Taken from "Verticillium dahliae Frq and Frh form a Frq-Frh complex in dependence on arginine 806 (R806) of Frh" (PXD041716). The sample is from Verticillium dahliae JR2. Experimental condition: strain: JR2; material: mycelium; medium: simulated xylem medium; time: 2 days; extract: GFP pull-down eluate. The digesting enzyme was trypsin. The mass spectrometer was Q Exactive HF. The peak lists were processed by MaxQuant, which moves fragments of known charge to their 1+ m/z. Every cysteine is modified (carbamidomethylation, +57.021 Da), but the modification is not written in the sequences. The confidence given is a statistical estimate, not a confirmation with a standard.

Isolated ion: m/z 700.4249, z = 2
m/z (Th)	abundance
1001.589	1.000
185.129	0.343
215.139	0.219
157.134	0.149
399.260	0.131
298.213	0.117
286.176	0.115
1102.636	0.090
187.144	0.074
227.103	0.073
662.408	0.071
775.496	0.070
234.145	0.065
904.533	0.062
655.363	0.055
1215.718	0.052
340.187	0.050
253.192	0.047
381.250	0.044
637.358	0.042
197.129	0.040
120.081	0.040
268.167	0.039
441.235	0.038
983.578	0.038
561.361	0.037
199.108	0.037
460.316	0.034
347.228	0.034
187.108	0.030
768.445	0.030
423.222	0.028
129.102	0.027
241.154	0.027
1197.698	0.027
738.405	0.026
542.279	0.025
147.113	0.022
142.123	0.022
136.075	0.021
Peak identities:
147.113,y(1)
234.145,y(2)
347.228,y(3)
460.316,y(4)
561.361,y(5)
662.408,y(6)
775.496,y(7)
904.533,y(8)
1001.589,y(9)
1102.636,y(10)
1215.718,y(11)
185.129,b(2)
298.213,b(3)
399.260,b(4)
129.102,y(1)-H2O
983.578,y(9)-H2O
381.250,b(4)-H2O
157.134,a(2)
187.144,int(IT-CO)
197.129,int(IT-H2O)
199.108,int(TP)
215.139,int(IT)
227.103,int(PE)
268.167,int(AIT-H2O)
286.176,int(AIT)
340.187,int(PEL)
441.235,int(ITPE)
542.279,int(PELTT)
655.363,int(PELTTL)
Candidate peptides: {"LAITPELTTLLSK": "99%"}
Mods: none; Formula: C64H114N14O20; Theoretical neutral mass: 1398.8334 Da; Backbone bonds with an ion: 11 of 12; Species: Verticillium dahliae; Measured neutral mass: 1398.835 Da